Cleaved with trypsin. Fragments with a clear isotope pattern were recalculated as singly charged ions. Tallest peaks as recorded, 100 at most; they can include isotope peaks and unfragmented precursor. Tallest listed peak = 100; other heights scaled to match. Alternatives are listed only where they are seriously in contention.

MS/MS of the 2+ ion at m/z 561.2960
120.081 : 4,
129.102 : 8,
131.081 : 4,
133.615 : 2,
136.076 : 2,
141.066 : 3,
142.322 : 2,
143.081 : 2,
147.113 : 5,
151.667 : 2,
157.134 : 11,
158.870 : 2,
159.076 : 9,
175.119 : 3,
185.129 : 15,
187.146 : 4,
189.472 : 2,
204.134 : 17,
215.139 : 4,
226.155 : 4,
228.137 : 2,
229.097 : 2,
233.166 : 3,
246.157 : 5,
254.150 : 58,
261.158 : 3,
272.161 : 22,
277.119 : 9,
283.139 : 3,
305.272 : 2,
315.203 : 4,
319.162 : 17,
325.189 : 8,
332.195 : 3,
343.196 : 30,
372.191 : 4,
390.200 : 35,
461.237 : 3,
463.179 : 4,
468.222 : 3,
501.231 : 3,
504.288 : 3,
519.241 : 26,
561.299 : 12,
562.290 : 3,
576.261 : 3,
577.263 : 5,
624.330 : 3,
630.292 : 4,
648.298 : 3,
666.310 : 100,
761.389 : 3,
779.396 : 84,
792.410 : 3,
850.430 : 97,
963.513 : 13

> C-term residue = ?
Residue: lysine (K).

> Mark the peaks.
* 147.113 = y1 +K
* 204.134 = y2 +G
* 319.162 = y3 +D
* 390.200 = y4 +A
* 519.241 = y5 +E
* 666.310 = y6 +F
* 779.396 = y7 +I
* 850.430 = y8 +A
* 963.513 = y9 +I
* 159.076 = b2 +GT
* 272.161 = b3 +I
* 343.196 = b4 +A
* 129.102 = y1-H2O
* 372.191 = y4-H2O
* 501.231 = y5-H2O
* 648.298 = y6-H2O
* 761.389 = y7-H2O
* 141.066 = b2-H2O
* 254.150 = b3-H2O
* 325.189 = b4-H2O
* 131.081 = a2
* 315.203 = a4
* 561.299 = precursor²⁺
* 157.134 = int. IA-CO
* 185.129 = int. IA
* 187.146 = int. TI-CO
* 215.139 = int. TI
* 233.166 = int. IF-CO
* 261.158 = int. IF
* 277.119 = int. FE
* 332.195 = int. AIF
* 461.237 = int. AIFE
* 463.179 = int. FEAD
* 120.081 = Imm-F

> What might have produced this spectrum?
1. GTIAIFEADGK (firm, 99%)